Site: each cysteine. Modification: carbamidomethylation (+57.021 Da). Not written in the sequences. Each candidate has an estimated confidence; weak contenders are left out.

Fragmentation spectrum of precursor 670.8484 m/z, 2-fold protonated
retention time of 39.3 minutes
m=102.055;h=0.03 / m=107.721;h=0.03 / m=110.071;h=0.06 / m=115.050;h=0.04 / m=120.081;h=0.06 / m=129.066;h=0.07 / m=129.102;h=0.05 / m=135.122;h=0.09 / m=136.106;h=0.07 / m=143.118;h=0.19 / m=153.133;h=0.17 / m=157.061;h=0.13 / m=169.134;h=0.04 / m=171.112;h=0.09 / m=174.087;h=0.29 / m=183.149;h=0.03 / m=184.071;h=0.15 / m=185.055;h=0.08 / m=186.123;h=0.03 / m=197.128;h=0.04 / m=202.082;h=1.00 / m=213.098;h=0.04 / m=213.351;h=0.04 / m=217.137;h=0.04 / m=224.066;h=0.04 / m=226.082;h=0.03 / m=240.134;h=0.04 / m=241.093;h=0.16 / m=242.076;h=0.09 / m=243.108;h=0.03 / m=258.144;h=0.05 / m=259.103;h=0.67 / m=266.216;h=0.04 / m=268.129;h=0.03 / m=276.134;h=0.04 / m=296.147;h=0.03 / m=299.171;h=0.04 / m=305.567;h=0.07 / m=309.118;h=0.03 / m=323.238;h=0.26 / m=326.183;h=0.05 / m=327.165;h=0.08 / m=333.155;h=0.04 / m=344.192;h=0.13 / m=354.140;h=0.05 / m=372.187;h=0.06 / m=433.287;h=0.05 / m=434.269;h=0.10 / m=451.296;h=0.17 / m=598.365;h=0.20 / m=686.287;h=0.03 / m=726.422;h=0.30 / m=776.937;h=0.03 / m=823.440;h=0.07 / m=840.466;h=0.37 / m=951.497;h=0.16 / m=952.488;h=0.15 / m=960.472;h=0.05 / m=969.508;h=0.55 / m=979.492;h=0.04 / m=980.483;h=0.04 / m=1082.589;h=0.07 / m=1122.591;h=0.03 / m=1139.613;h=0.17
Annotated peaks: 153.133 = y1 +K(+6), 266.216 = y2 +L, 323.238 = y3 +G, 451.296 = y4 +Q, 598.365 = y5 +F, 726.422 = y7 +GA, 840.466 = y8 +N, 969.508 = y9 +E, 1082.589 = y10 +I, 1139.613 = y11 +G, 202.082 = b2 +NS, 259.103 = b3 +G, 372.187 = b4 +I, 135.122 = y1-18, 136.106 = y1-17, 433.287 = y4-18, 434.269 = y4-17, 823.440 = y8-17, 951.497 = y9-18, 952.488 = y9-17, 1122.591 = y11-17, 184.071 = b2-18, 185.055 = b2-17, 241.093 = b3-18, 242.076 = b3-17, 174.087 = a2, 344.192 = a4, 129.066 = int(GA), 143.118 = int(GI-28), 171.112 = int(GI), 240.134 = int(SGI-18), 243.108 = int(NGA), 258.144 = int(SGI), 276.134 = int(FQ), 299.171 = int(QGL), 333.155 = int(FQG), 102.055 = immonium E, 120.081 = immonium F
Peptide candidates:
1. NSGIENGAFQGLK(+6), 0.99
Formula: C51[13C]6H91N17O20; Monoisotopic mass: 1339.6828 Da; Error: -0.4 ppm; Matched intensity: 85%; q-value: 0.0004; Protein: Decorin (Dcn, P28654); Position in protein: 183-195

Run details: The sample comes from Mus musculus. The sample: treatment: pulsed SILAC heavy lysine diet. Proteolysis: trypsin. The spectra were recorded with HCD fragmentation.